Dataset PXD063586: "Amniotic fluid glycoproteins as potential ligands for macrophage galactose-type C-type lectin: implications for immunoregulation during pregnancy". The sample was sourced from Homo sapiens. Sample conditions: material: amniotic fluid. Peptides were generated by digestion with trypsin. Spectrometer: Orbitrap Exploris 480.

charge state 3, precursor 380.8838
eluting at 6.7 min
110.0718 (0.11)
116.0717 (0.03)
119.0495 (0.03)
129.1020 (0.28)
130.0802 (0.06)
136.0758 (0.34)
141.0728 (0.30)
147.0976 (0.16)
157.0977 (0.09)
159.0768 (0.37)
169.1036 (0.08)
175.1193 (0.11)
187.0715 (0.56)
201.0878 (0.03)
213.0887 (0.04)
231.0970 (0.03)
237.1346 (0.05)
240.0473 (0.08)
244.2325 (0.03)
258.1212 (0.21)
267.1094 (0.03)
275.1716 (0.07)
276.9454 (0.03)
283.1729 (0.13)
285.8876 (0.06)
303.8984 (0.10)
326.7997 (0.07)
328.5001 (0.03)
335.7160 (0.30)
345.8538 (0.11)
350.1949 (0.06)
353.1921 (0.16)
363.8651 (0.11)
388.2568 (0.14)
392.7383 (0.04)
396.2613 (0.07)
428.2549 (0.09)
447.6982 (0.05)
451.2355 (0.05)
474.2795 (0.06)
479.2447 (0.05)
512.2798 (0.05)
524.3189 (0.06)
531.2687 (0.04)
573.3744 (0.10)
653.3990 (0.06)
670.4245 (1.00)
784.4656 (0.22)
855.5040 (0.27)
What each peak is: a2 = 129.10, b2 = 157.10, int. GE-28 = 159.08, int. GE = 187.07, int. EA = 201.09, y2 = 275.17, y5^2 = 335.72, y3 = 388.26, y6^2 = 392.74, int. PK[Carbamidomethyl]L = 396.26, y7^2 = 428.25, y9-18^2 = 512.28, int. PK[Carbamidomethyl]LQ = 524.32, y4 = 573.37, y5-17 = 653.40, y5 = 670.42, y6 = 784.47, y7 = 855.50
Assignment: VGEANPK[Carbamidomethyl]LQK (strong)
PTMs: carbamidomethylation on K7
Monoisotopic mass: 1139.6299 Da
Share of listed intensity explained: 58%
Protein match: Carbonic anhydrase 1 (CA1, P00915)
Measured neutral mass: 1139.630 Da